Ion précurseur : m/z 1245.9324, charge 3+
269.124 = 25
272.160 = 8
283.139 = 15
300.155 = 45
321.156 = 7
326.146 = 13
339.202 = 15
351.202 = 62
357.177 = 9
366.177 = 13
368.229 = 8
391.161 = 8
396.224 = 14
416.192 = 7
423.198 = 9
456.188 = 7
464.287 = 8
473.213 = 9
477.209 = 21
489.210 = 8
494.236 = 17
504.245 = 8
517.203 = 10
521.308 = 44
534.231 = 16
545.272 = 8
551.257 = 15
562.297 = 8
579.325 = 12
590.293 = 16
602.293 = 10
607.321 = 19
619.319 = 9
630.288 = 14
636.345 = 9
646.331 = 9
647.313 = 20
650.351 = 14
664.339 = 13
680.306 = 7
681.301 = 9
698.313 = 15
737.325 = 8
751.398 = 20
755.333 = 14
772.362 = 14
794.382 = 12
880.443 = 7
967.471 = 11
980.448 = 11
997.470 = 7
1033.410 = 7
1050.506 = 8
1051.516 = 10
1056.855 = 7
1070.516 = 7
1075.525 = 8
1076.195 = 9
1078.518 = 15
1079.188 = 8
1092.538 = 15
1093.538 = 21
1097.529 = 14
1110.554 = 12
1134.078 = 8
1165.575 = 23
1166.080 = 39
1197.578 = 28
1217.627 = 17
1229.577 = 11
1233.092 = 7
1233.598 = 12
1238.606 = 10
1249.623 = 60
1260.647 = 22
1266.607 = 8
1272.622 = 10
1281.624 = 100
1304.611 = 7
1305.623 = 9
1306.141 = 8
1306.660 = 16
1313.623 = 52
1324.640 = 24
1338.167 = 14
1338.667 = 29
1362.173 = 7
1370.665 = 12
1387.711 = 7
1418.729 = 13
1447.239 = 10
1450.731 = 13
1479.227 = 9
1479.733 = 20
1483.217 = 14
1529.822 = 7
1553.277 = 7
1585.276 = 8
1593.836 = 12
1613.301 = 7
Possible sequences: {"GELFGPNGPQLPAPNMLM(diox)MDRIPLM(ox)SETEGLFGK": "15%", "GELFGPNGPQLPAPNMLMM(diox)DRIPLM(ox)SETEGLFGK": "10%", "GELFGPNGPQLPAPNM(diox)LMMDRIPLM(ox)SETEGLFGK": "10%"}
Peak identities (top candidate):
y23-CH4SO^2: 1281.624
y3: 351.202
y23^2: 1313.623
b3: 300.155
y5: 521.308
b22-H2O^2: 1197.578
int. GPN: 269.124
y12: 1324.640
b13-H2O: 1260.647
b11-NH3: 1093.538
y7: 751.398
int. PNGPQL: 607.321
int. PNGPQ: 494.236
int. PQL: 339.202
b11-H2O: 1092.538
int. GPQ: 283.139
b7-NH3: 698.313
int. GPQL: 396.224
y6: 650.351
b8-NH3: 755.333
b8: 772.362
int. PNGP: 366.177
int. GPNG: 326.146
b11: 1110.554
y14: 1593.836
y21^2: 1229.577
y9: 967.471
b10-NH3: 980.448
y10-CH4SO 13C: 1051.516
b5: 504.245
y10-CH4SO: 1050.506
y4: 464.287
a3: 272.160
int. FGPN: 416.192
y8: 880.443
y23-H2O^2: 1304.611
b10: 997.470
y14-CH4SO: 1529.822

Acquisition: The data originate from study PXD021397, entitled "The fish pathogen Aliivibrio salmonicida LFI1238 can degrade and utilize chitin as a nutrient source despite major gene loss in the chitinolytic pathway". Organism(s): Aliivibrio salmonicida LFI1238. The sample: strain: LFI1238; medium: minimal medium with 1% beta-chitin as sole carbon source; time: mid-exponential phase. The protease used was trypsin. Fragmentation: HCD; instrument: Q Exactive.